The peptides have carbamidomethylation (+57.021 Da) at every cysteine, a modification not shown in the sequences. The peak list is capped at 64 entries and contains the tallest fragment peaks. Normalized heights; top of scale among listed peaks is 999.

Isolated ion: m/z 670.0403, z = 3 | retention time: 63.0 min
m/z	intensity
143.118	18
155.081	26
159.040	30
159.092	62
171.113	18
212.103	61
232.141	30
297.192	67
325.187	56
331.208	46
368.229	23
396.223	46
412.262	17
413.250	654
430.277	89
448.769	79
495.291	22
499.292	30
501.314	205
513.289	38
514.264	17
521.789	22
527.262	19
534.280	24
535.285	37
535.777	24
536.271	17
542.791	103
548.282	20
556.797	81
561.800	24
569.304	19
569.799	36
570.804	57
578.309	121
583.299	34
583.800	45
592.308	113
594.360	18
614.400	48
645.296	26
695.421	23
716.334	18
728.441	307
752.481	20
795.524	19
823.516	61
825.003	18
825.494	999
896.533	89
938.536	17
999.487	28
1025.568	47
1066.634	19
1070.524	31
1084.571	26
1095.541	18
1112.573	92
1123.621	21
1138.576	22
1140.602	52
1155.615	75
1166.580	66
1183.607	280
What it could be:
1. (carb)-DSDKRPSLGLAPGGLAVVGR (very strong)
Formula: C85H146N28O28 | Cleavages seen: 12 of 19 | Protein: Protein Wiz (WIZ, O95785) | Protein's organism: Homo sapiens | Observed mass: 2007.099 Da | Residues whose order the peaks leave open: S2-R5, P6-L8, G19-R20
Ions assigned:
- y2, 232.141
- y3, 331.208
- y4, 430.277
- y5, 501.314
- y6, 614.400
- y8, 728.441
- y9, 825.494
- y9 2+, 413.250
- y10, 896.533
- y10 2+, 448.769
- y12, 1066.634
- b1, 159.040
- b5, 645.296
- b9, 999.487
- b10, 1112.573
- b11, 1183.607
- b11 2+, 592.308
- b10-NH3, 1095.541
- b11-NH3, 1166.580
- b11-H2O 2+, 583.299
- b11-NH3 2+, 583.800
- a10, 1084.571
- a11, 1155.615
- int LG-CO, 143.118
- int PG, 155.081
- int LG, 171.113
- int PGG, 212.103
- int PGGL, 325.187
- int PGGLA, 396.223
- int PGGLAV, 495.291

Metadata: The sample material stems from Homo sapiens. Proteins were cut into peptides with trypsin. Peptide fragmentation: HCD.